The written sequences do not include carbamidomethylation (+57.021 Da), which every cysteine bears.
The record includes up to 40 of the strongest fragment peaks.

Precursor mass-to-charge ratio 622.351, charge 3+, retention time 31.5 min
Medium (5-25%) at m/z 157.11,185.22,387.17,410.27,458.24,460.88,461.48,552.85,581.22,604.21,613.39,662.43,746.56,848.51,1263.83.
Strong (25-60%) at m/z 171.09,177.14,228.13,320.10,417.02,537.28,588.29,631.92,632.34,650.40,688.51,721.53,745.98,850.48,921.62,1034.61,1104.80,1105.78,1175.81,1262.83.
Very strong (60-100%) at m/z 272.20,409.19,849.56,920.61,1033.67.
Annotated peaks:
157.11: y(1)-H2O
171.09: b(2)
228.13: b(3)
272.20: y(2)
409.19: y(3)
410.27: y(3) isotope
417.02: b(9)++
460.88: y(8)++
537.28: y(4)
552.85: y(10)++
588.29: y(11)++
631.92: y(12)++
650.40: y(5)
662.43: a(7)
688.51: y(13)++
721.53: y(6)
745.98: y(14)++
849.56: y(7)
850.48: y(7) isotope
920.61: y(8)
921.62: y(8) isotope
1033.67: y(9)
1034.61: y(9) isotope
1104.80: y(10)
1105.78: y(10) isotope
1175.81: y(11)
1262.83: y(12)
1263.83: y(12) isotope
Possible peptides:
- VAGFDLSAALAQAIKHPR (99%)
Monoisotopic mass: 1864.0319 Da | Intensity explained: 80% | Bond coverage: 15 of 17 | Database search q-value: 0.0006 | Protein match: Methyltransferase domain-containing protein (CHLRE_01g051000v5, A8HNF0) | Residues: 324-341 | Species: Chlamydomonas reinhardtii

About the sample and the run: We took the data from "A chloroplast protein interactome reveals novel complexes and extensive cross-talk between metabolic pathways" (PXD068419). Organism(s): Chlamydomonas reinhardtii. Affinity purification-mass spectrometry of Venus-3xFLAG-tagged chloroplast proteins in Chlamydomonas reinhardtii was used to map chloroplast protein-protein interactions. Each tagged bait line was purified twice from independently grown cultures, and co-purifying proteins were identified by LC-MS/MS. Recorded for this sample: material: cells; genotype: expressing Venus-3xFLAG-tagged chloroplast protein; treatment: anti-FLAG affinity purification; medium: TP medium, air bubbling, 150 umol photons m-2 s-1 light; extract: FLAG pull-down eluate, in-gel tryptic digest. The protein sample was treated with trypsin for digestion. Which instrument? Orbitrap Fusion Lumos. Fragment m/z values are accurate only to about 0.5.